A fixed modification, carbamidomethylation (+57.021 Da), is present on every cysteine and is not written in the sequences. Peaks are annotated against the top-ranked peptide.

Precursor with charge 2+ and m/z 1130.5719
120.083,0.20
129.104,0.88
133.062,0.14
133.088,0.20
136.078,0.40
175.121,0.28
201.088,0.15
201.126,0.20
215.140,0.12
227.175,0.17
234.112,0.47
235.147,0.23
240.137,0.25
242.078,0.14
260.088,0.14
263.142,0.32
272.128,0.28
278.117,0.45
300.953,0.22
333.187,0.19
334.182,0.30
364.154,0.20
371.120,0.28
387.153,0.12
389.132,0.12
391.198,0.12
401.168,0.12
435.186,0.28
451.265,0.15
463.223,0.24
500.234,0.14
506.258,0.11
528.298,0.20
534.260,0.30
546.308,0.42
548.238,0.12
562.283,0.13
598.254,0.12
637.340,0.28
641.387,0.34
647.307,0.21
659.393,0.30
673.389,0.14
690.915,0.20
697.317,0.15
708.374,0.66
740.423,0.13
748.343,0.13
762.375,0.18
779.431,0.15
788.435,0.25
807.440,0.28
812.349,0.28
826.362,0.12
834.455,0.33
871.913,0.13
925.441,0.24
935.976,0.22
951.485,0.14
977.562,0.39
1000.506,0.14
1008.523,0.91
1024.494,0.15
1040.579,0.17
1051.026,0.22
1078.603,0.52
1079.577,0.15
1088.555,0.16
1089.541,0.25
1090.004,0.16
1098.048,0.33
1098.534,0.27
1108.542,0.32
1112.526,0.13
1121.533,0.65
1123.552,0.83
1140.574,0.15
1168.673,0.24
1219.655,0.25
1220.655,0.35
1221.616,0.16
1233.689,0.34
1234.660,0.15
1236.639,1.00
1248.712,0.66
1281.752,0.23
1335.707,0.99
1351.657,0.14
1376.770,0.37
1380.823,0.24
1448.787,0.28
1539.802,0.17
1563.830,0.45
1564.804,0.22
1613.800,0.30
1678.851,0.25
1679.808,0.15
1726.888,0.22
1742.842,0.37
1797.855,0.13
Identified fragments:
| m/z | ion |
|---|---|
| 175.121 | y1 |
| 451.265 | y3 |
| 637.340 | y5 |
| 708.374 | y6 |
| 807.440 | y7 |
| 977.562 | y9 |
| 1078.603 | y10 |
| 1248.712 | y12 |
| 1376.770 | y13 |
| 278.117 | b2 |
| 391.198 | b3 |
| 136.078 | Y immonium |
ID: YNLTDNYQGLTGLVAGELYR
How sure: fairly high
Formula: C101H154N26O33 | Calculated monoisotopic mass: 2259.1172 Da | Precursor mass error: +5.3 ppm | Intensity explained: 17% | Cleavages seen: 11 of 19 | Precursor neutral mass: 2259.129 Da | Order not shown by the fragments: Y1-N2, T4-Y7, G9-L10, G12-L13, G16-E17, L18-Y19

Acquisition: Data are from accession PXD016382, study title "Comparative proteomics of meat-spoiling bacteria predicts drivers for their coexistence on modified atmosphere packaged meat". Recorded for this sample: material: bacterial cells; medium: meat simulation medium; time: exponential growth phase. Enzyme used for proteolysis: trypsin. Spectra from Q Exactive HF-X, fragmentation method HCD.